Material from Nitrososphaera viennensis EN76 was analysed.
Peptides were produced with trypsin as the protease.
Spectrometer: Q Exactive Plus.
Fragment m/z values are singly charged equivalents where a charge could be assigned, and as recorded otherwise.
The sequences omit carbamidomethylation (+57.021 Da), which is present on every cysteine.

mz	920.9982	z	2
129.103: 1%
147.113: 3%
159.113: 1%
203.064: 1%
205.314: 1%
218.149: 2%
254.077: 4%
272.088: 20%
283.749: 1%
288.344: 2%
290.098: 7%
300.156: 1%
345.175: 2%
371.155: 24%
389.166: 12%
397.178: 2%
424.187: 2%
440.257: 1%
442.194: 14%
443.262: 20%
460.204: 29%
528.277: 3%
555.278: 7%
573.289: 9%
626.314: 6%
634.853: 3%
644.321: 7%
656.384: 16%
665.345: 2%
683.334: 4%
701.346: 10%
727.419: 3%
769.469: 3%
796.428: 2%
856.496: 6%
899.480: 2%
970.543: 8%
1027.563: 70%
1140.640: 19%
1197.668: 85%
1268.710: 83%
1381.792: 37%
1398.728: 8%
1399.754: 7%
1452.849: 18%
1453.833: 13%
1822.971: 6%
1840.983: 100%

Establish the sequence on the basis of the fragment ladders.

The precursor ion (m/z 920.9982, charge 2+) has a neutral mass of 1839.982 Da.

y-ion series, C-terminus onward, starting at 19.018 (water plus a proton):
y1 147.113: +128.095 = K
y2 218.149: +71.036 = A
y4 443.262: +225.113 = possibly P + Q
y6 656.384: +213.122 = possibly G + R, or N + V
y7 769.469: +113.085 = L/I
y8 856.496: +87.027 = S
y9 970.543: +114.047 = N
y10 1027.563: +57.020 = G
y11 1140.640: +113.077 = L/I
y12 1197.668: +57.028 = G
y13 1268.710: +71.042 = A
y14 1381.792: +113.082 = L/I
From the final y ion to the full peptide (MH+): 459.20 = a gap (residues unknown)

b series | from N-terminus | start H+ (1.007):
b2 203.064: +202.057 = possibly D + S
b3 290.098: +87.034 = S
b4 389.166: +99.068 = V
b5 460.204: +71.038 = A
b6 573.289: +113.085 = L/I
b7 644.321: +71.032 = A
b8 701.346: +57.025 = G
b(n) 1398.728: +697.382 = a gap (residues unknown)

Sequence with mass gaps: <gap 202.057>SVALAGLGNSL<gap 213.122><gap 225.113>AK. Mass does not tell L from I, so L stands for either.

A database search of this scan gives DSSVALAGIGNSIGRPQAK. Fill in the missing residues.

202.057 Da is DS, whose residues add up to 202.059.
213.122 Da is GR, whose residues add up to 213.123.
225.113 Da is PQ, whose residues add up to 225.111.
The peptide's calculated mass is 1839.980 Da.

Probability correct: 0.99
Fragment assignments: y1-18 = 129.103 | y1 = 147.113 | b2 = 203.064 | y2 = 218.149 | b3-18 = 272.088 | b3 = 290.098 | int SSVA = 345.175 | b4-18 = 371.155 | b4 = 389.166 | b5-18 = 442.194 | y4 = 443.262 | b5 = 460.204 | b6-18 = 555.278 | b6 = 573.289 | b7-18 = 626.314 | y13^2 = 634.853 | b7 = 644.321 | y6 = 656.384 | b8-18 = 683.334 | b8 = 701.346 | y7 = 769.469 | b9-18 = 796.428 | y8 = 856.496 | y9 = 970.543 | y10 = 1027.563 | y11 = 1140.640 | y12 = 1197.668 | y13 = 1268.710 | y14 = 1381.792 | b15 = 1398.728 | parent = 1840.983